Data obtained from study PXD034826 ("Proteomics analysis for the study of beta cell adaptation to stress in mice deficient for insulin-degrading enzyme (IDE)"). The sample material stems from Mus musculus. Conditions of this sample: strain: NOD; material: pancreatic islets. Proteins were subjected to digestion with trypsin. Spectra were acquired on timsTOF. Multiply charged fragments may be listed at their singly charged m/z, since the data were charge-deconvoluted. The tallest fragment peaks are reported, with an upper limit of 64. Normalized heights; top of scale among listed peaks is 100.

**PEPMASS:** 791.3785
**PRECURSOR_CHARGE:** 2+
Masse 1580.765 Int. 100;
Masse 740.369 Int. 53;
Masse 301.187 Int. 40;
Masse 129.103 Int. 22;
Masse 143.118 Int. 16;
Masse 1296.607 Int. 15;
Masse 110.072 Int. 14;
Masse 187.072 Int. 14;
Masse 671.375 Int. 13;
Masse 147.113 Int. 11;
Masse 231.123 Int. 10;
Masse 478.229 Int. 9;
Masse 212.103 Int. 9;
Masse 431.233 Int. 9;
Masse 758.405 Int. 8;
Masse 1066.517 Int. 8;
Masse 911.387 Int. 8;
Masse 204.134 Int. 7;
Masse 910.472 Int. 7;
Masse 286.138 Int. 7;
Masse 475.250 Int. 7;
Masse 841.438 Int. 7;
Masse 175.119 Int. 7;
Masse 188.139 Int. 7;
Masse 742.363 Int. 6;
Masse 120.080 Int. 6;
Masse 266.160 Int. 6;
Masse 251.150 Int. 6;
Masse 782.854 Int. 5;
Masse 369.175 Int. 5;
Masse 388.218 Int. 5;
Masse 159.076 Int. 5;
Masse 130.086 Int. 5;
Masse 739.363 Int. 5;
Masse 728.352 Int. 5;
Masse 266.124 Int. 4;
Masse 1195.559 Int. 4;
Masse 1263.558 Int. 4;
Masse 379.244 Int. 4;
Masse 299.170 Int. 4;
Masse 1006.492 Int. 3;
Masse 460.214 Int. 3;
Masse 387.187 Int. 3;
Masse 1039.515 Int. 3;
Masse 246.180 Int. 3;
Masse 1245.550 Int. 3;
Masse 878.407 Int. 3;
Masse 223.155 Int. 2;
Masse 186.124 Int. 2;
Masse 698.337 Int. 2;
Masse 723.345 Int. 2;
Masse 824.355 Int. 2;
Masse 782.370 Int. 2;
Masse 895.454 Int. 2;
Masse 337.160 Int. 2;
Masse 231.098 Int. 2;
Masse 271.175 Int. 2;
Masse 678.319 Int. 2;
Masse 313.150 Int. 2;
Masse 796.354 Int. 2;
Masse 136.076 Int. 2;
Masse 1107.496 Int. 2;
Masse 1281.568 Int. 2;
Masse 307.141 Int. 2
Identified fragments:
y1+ +K: 147.113
y2+ +G: 204.134
y3+ +P: 301.187
y4+ +S: 388.218
y5+ +S: 475.250
y7+ +PV: 671.375
y8+ +S: 758.405
y9+ +H: 895.454
y11+ +GN: 1066.517
y12+ +E: 1195.559
y13+ +T: 1296.607
y14++ +V: 698.337
b2+ +DA: 187.072
b3+ +V: 286.138
b4+ +T: 387.187
b8+: 824.355
b9+ +S: 911.387
b11+ +PV: 1107.496
b13+ +SS: 1281.568
y1-H2O+: 129.103
y1-NH3+: 130.086
y2-H2O+: 186.124
b4-H2O+: 369.175
b13-H2O+: 1263.558
a2+: 159.076
a8+: 796.354
precursor-H2O++: 782.370
precursor-NH3++: 782.854
imm. H: 110.072
Top candidate: DAVTEGNHSPVSSPGK (confidence 0.99)
Modified residues: none; Elemental formula: C65H104N20O26; Calculated mass: 1580.7431 Da; Mass error: -0.4 ppm; Explained intensity: 42%; Protein's organism: Mus musculus; Order not fixed by the main ion series: D1-A2, G6-N7, P10-V11